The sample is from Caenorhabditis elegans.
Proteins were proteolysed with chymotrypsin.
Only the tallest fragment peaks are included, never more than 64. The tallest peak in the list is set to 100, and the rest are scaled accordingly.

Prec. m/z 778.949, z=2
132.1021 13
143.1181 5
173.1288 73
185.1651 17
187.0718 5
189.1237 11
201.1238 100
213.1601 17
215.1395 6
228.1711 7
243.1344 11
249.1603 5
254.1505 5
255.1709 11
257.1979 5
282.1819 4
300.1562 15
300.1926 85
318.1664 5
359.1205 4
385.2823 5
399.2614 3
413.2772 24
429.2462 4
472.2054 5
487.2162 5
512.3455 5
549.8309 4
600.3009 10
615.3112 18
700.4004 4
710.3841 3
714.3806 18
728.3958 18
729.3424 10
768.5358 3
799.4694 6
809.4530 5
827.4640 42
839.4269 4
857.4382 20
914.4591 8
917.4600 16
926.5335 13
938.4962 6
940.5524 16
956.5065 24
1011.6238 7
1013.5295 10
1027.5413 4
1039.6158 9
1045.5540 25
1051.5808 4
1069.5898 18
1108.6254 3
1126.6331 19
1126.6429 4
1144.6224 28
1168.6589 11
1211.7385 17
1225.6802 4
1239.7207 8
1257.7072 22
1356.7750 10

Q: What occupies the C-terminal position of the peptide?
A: Leucine or isoleucine, symbol L/I.

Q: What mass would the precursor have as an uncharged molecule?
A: Taking the proton mass 1.00728 off the m/z and then multiplying by 2 gives 1555.883 Da.

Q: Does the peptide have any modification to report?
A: No, there is none to report.

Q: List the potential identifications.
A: SLVIVKKGDGEIEGL
Confidence: almost certain

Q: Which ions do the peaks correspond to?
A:
ion	m/z
y1	132.10
y2	189.12
y3	318.17
y9	917.46
y10	1045.55
y11	1144.62
y12	1257.71
y13	1356.78
b2	201.12
b3	300.19
b4	413.28
b5	512.35
b7	768.54
b11	1126.64
y3-H2O	300.16
y10-H2O	1027.54
b3-H2O	282.18
a2	173.13
a4	385.28
internal LV-CO	185.17
internal GE	187.07
internal LV	213.16
internal EI-CO	215.14
internal VK	228.17
internal EI	243.13
internal KK	257.20
internal GDGE	359.12
internal KKGD	429.25